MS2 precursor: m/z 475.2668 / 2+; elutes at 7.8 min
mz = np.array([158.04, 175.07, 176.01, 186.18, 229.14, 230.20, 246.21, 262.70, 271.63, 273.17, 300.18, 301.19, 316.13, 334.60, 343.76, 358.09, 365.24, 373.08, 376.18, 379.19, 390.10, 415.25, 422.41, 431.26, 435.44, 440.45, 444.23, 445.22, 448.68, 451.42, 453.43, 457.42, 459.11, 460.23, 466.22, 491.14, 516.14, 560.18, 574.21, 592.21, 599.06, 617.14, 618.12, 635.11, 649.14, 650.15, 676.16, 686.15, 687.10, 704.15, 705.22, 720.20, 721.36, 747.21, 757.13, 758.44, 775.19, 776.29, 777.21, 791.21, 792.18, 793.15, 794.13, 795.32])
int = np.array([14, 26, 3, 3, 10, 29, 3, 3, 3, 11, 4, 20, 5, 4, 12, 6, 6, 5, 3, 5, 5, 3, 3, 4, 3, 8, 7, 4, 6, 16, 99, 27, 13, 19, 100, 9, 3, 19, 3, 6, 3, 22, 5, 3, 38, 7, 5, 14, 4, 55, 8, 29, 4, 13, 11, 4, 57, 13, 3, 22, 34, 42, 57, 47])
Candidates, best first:
- [+229.1629]-AGTTGSAR	99%
PTMs: a TMT 6/10/11-plex tag on the N-terminus; Molecular formula: C35[13C]4H69N12[15N]O14; Calculated monoisotopic mass: 948.5191 Da; Mass error: -0.1 ppm; Matched intensity: 45%; Backbone bonds with an ion: 7 of 7; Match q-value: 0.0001; Protein match: Rabphilin-3A (Rph3a, P47708); Protein positions: 512-519; Organism: Mus musculus; Measured neutral mass: 948.519 Da; Order taken from the database: none
Fragment matches: [(175.07, "y1"), (390.10, "y4"), (491.14, "y5"), (592.21, "y6"), (649.14, "y7"), (301.19, "b1"), (358.09, "b2"), (459.11, "b3"), (560.18, "b4"), (617.14, "b5"), (704.15, "b6"), (775.19, "b7"), (373.08, "y4-17"), (574.21, "y6-18"), (686.15, "b6-18"), (757.13, "b7-18"), (273.17, "a1"), (431.26, "a3"), (466.22, "precursor-18^2"), (618.12, "b5 isotope"), (650.15, "y7 isotope"), (687.10, "b6-18 isotope"), (705.22, "b6 isotope"), (776.29, "b7 isotope")]

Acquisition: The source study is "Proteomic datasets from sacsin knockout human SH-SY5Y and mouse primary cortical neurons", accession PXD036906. Taxonomy: Mus musculus. Digestion: trypsin. Fragment ions were generated by CID. Fragment tolerance: 0.5 m/z.